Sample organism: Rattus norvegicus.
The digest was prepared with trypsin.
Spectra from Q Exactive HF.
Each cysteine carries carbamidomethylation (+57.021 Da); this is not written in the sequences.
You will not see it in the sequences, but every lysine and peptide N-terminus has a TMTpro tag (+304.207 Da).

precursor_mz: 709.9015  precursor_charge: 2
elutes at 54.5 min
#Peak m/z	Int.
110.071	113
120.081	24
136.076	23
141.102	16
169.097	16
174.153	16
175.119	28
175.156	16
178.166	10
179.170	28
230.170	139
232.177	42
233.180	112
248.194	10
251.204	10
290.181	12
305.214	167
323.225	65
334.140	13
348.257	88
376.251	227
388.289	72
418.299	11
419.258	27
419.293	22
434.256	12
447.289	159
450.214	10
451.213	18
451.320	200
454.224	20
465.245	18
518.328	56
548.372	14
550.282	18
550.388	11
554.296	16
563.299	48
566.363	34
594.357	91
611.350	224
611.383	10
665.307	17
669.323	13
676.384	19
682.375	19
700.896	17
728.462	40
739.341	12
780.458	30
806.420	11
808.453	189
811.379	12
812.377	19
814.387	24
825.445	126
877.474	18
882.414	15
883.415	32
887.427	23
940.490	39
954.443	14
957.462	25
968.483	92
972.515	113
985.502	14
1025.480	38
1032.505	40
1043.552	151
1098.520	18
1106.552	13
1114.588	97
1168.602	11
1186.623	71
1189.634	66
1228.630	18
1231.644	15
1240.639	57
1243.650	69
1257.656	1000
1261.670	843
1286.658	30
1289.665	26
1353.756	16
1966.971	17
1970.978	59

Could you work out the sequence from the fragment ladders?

Precursor at m/z 709.9015 and 2+, hence neutral mass 1417.788 Da.

y series from the C-terminal end, starting value H2O + H+ (19.018):
y1 451.320: +432.302 = K(+304.21)
y2 611.350: +160.030 = C(+57.02)
y4 825.445: +214.095 = a gap, perhaps D + V
y5 972.515: +147.070 = F
y6 1043.552: +71.037 = A
Subtract the last y ion from the whole peptide (MH+): 375.24 = A with the terminal +304.21

b ladder as read from the N-terminus, with a proton (1.007) as the base:
b1 376.251: +375.244 = A with the terminal +304.21
b2 447.289: +71.038 = A
b3 594.357: +147.068 = F
b5 808.453: +214.096 = a gap, perhaps D + V
b6 968.483: +160.030 = C(+57.02)
Taking water and the last b ion from MH+ leaves 432.30 = K(+304.21)

Combined: AAF<gap 214.096>CK. These steps give only the mass of each gap.

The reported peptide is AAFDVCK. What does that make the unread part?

The gap of 214.096 is DV, calculated 214.095.
Peptide mass: 1417.788 Da (calculated).

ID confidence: 98%
Fragment annotation: 451.320: y1, 611.350: y2, 825.445: y4, 972.515: y5, 1043.552: y6, 376.251: b1, 447.289: b2, 594.357: b3, 808.453: b5, 968.483: b6, 348.257: a1, 419.293: a2, 566.363: a3, 780.458: a5, 940.490: a6, 700.896: parent-H2O^2, 334.140: int. AFD, 120.081: Imm-F, 305.214: intact tag